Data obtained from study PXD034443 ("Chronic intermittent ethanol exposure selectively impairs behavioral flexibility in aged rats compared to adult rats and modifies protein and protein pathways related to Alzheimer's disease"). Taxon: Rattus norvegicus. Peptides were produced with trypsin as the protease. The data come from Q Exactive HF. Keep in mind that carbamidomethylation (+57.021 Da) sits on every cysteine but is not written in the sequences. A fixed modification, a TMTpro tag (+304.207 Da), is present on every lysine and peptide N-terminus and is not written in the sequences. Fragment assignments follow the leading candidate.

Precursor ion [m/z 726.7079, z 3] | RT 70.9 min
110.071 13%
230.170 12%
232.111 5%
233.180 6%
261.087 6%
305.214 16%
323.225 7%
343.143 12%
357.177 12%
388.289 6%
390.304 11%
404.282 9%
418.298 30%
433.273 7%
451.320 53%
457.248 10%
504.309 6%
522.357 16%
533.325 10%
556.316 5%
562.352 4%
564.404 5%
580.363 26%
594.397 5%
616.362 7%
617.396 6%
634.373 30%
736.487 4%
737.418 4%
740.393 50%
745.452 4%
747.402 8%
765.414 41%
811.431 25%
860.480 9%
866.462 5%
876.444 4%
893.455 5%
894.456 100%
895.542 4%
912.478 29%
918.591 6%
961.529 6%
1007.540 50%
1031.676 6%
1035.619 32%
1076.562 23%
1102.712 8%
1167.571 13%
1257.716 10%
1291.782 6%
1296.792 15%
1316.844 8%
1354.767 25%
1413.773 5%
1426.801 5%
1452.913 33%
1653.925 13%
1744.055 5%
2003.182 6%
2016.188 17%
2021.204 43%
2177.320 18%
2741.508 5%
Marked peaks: 451.320 = y1 +K | 580.363 = y2 +E | 740.393 = y3 +C | 811.431 = y4 +A | 912.478 = y5 +T | 404.282 = b1 +V | 533.325 = b2 +E | 634.373 = b3 +T | 765.414 = b4 +M | 894.456 = b5 +E | 1007.540 = b6 +L | 1167.571 = b7 +C | 562.352 = y2-H2O | 616.362 = b3-H2O | 747.402 = b4-H2O | 876.444 = b5-H2O | 737.418 = a4 | 866.462 = a5 | 305.214 = cleaved tag
Plausible peptides:
1. VETMELCVTACEK (99%)
Molecular formula: C79[13C]14H158N18[15N]4O30S3
Theoretical neutral mass: 2177.1027 Da
Bond coverage: 12 of 12
Order taken from the database: none